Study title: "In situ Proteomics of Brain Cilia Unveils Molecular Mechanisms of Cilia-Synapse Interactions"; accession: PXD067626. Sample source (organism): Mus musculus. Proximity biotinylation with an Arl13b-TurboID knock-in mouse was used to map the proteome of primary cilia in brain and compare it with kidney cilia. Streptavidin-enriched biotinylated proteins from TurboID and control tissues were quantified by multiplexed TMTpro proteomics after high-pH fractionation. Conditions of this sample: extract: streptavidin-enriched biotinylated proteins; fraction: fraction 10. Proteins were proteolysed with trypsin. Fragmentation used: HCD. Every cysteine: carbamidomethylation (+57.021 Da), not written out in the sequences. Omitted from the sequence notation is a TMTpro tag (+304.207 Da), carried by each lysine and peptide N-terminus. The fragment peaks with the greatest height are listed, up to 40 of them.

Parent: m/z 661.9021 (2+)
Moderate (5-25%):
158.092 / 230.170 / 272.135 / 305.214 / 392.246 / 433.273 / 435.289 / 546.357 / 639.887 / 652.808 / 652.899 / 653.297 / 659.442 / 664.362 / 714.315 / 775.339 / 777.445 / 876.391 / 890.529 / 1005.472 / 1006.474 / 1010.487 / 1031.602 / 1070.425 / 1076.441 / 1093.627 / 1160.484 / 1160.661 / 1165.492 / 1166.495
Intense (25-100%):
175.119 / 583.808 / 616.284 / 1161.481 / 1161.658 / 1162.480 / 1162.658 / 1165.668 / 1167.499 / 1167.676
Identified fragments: 175.119 (y1), 664.362 (y6), 777.445 (y7), 890.529 (y8), 433.273 (b1), 546.357 (b2), 659.442 (b3), 158.092 (y1-NH3), 1031.602 (b7-H2O), 652.899 (precursor-H2O^2), 305.214 (intact tag)
Likeliest peptide: QILSTTTVR
Match confidence: 99%
Mods: only the fixed ones | Monoisotopic mass: 1321.7890 Da | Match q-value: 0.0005 | Taxon: Mus musculus | Observed mass: 1321.790 Da